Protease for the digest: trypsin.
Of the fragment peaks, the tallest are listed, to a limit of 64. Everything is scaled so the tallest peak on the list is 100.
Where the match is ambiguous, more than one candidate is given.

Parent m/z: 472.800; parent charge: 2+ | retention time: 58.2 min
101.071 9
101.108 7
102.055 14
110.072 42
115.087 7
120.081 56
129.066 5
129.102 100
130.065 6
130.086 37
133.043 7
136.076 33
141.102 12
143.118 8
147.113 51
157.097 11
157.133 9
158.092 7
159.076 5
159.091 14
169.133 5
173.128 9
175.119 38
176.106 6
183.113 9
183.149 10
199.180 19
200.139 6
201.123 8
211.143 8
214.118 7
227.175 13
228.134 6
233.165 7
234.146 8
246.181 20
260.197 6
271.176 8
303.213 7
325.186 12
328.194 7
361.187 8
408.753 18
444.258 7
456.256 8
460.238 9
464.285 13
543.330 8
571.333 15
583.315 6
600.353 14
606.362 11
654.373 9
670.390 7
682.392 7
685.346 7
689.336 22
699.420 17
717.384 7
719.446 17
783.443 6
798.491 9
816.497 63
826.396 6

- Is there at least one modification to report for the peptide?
  None to report.

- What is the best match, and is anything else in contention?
  KPLNFVVK (confidence 0.99)

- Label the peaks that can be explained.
  101.108 is a(1), 120.081 is imm(F), 129.102 is y(1)-H2O, 130.086 is y(1)-NH3, 147.113 is y(1), 246.181 is y(2), 325.186 is int PLN, 361.187 is int NFV, 408.753 is y(7)++, 464.285 is precursor-NH3++, 600.353 is b(5), 606.362 is y(5), 670.390 is int PLNFVV, 682.392 is b(6)-NH3, 699.420 is b(6), 719.446 is y(6), 798.491 is b(7), 816.497 is y(7)

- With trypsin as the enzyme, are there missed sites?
  No missed sites.

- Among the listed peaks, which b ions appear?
  b5, b6 and b7.

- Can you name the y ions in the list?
  y1, y2, y5, y6 and y7.

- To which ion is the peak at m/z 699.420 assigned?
  m/z 699.420, ion b(6), the first 6 residues (KPLNFV), charge 1+.